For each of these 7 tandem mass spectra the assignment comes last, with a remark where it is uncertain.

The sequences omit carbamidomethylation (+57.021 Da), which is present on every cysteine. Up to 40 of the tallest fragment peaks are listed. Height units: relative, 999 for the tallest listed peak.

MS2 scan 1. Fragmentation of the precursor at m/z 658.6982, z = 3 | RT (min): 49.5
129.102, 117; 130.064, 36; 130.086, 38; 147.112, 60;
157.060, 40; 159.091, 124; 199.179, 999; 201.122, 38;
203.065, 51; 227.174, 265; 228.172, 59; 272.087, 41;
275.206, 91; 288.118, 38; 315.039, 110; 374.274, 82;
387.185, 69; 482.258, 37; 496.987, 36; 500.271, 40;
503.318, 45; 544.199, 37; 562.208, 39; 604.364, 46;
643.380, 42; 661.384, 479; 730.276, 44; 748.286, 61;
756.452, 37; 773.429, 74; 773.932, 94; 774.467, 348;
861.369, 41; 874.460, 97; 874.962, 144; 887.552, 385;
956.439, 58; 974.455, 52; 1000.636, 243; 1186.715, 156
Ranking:
1. LLSDSSGQWIILGTEVKK, 0.99
Assigned peaks: 129.102: y(1)-H2O+; 130.086: y(1)-NH3+; 147.112: y(1)+; 159.091: immonium W; 199.179: a(2)+; 201.122: int(LS); 203.065: int(SD); 227.174: b(2)+; 275.206: y(2)+; 288.118: int(GTE); 374.274: y(3)+; 387.185: int(GTEV); 503.318: y(4)+; 604.364: y(5)+; 643.380: y(6)-H2O+; 661.384: y(6)+; 756.452: y(7)-H2O+; 773.429: y(14)++; 773.932: y(14)++ iso1; 774.467: y(7)+; 874.460: y(16)++; 874.962: y(16)++ iso1; 887.552: y(8)+; 956.439: b(9)-H2O+; 974.455: b(9)+; 1000.636: y(9)+; 1186.715: y(10)+

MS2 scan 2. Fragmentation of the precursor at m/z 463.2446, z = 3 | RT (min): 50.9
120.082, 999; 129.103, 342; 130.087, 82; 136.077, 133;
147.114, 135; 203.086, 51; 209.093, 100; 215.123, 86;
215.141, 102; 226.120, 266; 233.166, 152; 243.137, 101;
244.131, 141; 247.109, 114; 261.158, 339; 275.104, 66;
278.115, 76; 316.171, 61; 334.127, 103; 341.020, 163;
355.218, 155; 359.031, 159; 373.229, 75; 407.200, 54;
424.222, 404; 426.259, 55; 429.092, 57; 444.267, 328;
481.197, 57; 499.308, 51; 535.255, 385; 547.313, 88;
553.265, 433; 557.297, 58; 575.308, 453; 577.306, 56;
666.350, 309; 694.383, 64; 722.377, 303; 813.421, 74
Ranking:
1. KLMAMFLEYNK, 0.99
Assigned peaks: 120.082: immonium F; 129.103: y(1)-H2O+; 130.087: y(1)-NH3+; 136.077: immonium Y; 147.114: y(1)+; 203.086: int(MA); 215.141: int(LE-CO); 243.137: int(LE); 244.131: y(2)-NH3+; 261.158: y(2)+; 278.115: int(YN); 316.171: int(LMA); 334.127: int(MAM); 355.218: b(3)-H2O+; 373.229: b(3)+; 424.222: y(3)+; 426.259: b(4)-H2O+; 444.267: b(4)+; 481.197: int(MAMF); 535.255: y(4)-H2O+; 547.313: a(5)+; 553.265: y(4)+; 557.297: b(5)-H2O+; 575.308: b(5)+; 666.350: y(5)+; 694.383: a(6)+; 722.377: b(6)+; 813.421: y(6)+

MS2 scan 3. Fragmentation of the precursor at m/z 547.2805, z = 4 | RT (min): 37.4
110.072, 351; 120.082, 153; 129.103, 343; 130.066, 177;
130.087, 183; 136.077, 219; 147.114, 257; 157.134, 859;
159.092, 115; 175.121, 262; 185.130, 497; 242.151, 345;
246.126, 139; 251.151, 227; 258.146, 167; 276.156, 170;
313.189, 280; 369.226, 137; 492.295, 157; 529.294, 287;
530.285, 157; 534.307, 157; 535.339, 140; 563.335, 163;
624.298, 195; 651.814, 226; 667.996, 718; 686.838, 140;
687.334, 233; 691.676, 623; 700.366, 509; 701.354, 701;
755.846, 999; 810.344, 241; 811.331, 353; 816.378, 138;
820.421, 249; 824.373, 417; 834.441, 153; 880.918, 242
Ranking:
1. LALQLHPDRNPDDPQAQ[+0.9840]EK, 0.50
2. LALQLHPDRNPDDPQ[+0.9840]AQEK, 0.35
3. LALQLHPDRN[+0.9840]PDDPQAQEK, 0.10
Assigned peaks for the first candidate: 110.072: immonium H; 129.103: y(1)-H2O+; 130.087: y(1)-NH3+; 147.114: y(1)+; 157.134: a(2)+; 185.130: b(2)+; 242.151: int(LQ); 251.151: int(LH); 258.146: y(2)-H2O+; 276.156: y(2)+; 313.189: int(ALQ); 492.295: int(LQLH); 667.996: y(17)+++; 691.676: y(18)+++; 701.354: y(6)+; 755.846: y(13)++; 816.378: y(7)+; 824.373: y(14)++; 880.918: y(15)++

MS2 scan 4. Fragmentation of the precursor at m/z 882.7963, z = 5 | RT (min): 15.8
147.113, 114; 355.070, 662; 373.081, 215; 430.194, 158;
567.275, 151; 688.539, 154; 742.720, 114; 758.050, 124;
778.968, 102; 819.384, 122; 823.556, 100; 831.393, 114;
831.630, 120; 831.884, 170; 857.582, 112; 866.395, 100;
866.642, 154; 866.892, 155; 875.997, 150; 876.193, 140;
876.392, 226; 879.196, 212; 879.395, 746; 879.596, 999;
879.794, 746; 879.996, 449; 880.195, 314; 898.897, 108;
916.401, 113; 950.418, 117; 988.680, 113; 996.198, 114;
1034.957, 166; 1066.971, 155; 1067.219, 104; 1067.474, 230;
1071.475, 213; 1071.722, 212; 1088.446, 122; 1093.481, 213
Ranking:
1. KGEDGKGN[+0.9840]GEDGKEKGEDEKEEEDRKETGDGKENEDGKEK, 0.60
Assigned peaks: 147.113: y(1)+; 430.194: b(4)+; 567.275: y(10)++; 819.384: y(7)+; 879.196: prec-H2O^5; 879.395: prec-NH3^5; 879.596: prec-NH3^5 iso1; 879.794: prec-NH3^5 iso2; 879.996: prec-NH3^5 iso3; 916.401: b(18)++; 1088.446: b(11)+

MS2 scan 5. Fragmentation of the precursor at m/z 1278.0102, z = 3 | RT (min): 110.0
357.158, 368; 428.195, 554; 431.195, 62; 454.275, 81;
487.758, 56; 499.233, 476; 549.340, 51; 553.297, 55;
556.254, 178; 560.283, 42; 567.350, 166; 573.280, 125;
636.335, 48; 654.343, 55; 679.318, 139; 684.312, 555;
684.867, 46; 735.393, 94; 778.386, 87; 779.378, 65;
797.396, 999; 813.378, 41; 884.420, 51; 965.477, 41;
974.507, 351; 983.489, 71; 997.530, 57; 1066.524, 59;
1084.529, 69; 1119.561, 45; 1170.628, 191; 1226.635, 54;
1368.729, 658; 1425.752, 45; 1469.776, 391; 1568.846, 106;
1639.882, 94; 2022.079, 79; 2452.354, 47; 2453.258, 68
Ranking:
1. [+43.0058]-AMQAAGQIPATALLPTMTPDGLAVTPTPVPVVGSQMTR, 0.90
Assigned peaks: 431.195: int(PTMT); 487.758: y(9)++; 549.340: int(PVPVVG); 553.297: int(PDGLAV); 567.350: int(PATALL); 636.335: y(12)++; 679.318: y(6)+; 684.867: y(13)++; 735.393: y(14)++; 778.386: y(7)+; 974.507: y(9)+; 1170.628: y(11)+; 1226.635: y(24)++; 1368.729: y(13)+; 1425.752: y(28)++; 1469.776: y(14)+; 1568.846: y(15)+; 1639.882: y(16)+; 2022.079: y(20)+

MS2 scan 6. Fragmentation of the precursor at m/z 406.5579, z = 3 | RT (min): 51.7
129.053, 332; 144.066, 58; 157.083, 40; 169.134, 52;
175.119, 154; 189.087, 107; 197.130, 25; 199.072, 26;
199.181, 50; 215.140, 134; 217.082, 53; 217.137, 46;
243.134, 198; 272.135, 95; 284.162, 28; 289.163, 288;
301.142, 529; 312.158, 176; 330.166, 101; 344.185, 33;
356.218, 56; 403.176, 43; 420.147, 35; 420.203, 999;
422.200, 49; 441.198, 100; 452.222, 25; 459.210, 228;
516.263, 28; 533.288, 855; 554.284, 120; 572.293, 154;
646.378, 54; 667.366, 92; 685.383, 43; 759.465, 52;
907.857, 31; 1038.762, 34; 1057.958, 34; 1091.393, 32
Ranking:
1. DTLELLLMNR, 0.99
Assigned peaks: 175.119: y(1)+; 189.087: a(2)+; 197.130: int(TL-H2O); 199.072: b(2)-H2O+; 215.140: int(TL); 217.082: b(2)+; 243.134: int(LE); 272.135: y(2)-NH3+; 289.163: y(2)+; 312.158: b(3)-H2O+; 330.166: b(3)+; 344.185: int(TLE); 356.218: int(LEL); 403.176: y(3)-NH3+; 420.203: y(3)+; 441.198: b(4)-H2O+; 459.210: b(4)+; 516.263: y(4)-NH3+; 533.288: y(4)+; 554.284: b(5)-H2O+; 572.293: b(5)+; 646.378: y(5)+; 667.366: b(6)-H2O+; 685.383: b(6)+

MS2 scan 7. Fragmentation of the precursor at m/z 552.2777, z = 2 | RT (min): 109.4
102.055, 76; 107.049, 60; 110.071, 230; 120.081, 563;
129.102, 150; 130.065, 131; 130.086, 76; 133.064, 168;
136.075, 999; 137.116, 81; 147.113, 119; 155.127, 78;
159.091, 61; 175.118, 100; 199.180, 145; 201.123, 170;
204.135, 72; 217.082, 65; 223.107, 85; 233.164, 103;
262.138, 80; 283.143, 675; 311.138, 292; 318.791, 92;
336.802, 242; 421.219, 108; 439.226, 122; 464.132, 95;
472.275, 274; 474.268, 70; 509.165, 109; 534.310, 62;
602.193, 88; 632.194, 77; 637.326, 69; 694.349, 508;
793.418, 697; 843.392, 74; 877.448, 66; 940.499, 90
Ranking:
1. YFVGYLGER, 0.90
Assigned peaks: 102.055: immonium E; 120.081: immonium F; 136.075: immonium Y; 175.118: y(1)+; 283.143: a(2)+; 311.138: b(2)+; 474.268: y(4)+; 637.326: y(5)+; 694.349: y(6)+; 793.418: y(7)+

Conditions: Sample source (organism): Homo sapiens. The sample was digested using trypsin. Which fragmentation method? HCD.